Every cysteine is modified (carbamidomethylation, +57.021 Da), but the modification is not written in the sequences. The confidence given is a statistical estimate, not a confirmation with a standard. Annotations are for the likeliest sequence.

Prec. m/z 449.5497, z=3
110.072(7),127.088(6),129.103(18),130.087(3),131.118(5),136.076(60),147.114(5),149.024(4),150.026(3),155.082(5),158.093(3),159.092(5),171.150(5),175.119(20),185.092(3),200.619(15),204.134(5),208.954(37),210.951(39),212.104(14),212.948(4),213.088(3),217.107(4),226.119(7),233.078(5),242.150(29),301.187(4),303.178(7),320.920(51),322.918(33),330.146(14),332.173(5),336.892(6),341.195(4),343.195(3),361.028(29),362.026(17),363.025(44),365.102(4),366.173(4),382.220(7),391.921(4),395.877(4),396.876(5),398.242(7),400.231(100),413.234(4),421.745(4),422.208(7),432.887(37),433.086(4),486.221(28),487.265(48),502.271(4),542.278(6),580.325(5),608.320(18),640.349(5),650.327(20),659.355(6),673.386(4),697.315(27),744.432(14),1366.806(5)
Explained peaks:
* 400.231 = y3
* 136.076 = immonium Y
* 487.265 = y4
* 242.150 = b2
* 486.221 = b4
* 697.315 = b6
* 650.327 = y5
* 175.119 = y1
* 200.619 = y3^2
* 212.104 = int. PN
* 226.119 = int. PQ
* 303.178 = y2
* 382.220 = y3-H2O
* 422.208 = y7-H2O^2
* 185.092 = int. SP
* 343.195 = a3
* 158.093 = y1-NH3
* 213.088 = int. DP
Proposed peptides:
- LQEDPNYSPQR, probability 0.99
Calculated mass: 1345.6262 Da
Precursor error: +0.8 ppm
Intensity explained: 44%
Bonds covered: 7 of 10
Protein: Large proline-rich protein BAG6 (BAG6, P46379)
Protein positions: 1110-1120
Organism: Homo sapiens
Precursor neutral mass: 1345.627 Da
Residues the ladder does not order: L1-Q2, E3-D4, P5-N6

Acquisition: Species: Homo sapiens. Proteins were cut into peptides with trypsin. Fragmentation was carried out by HCD.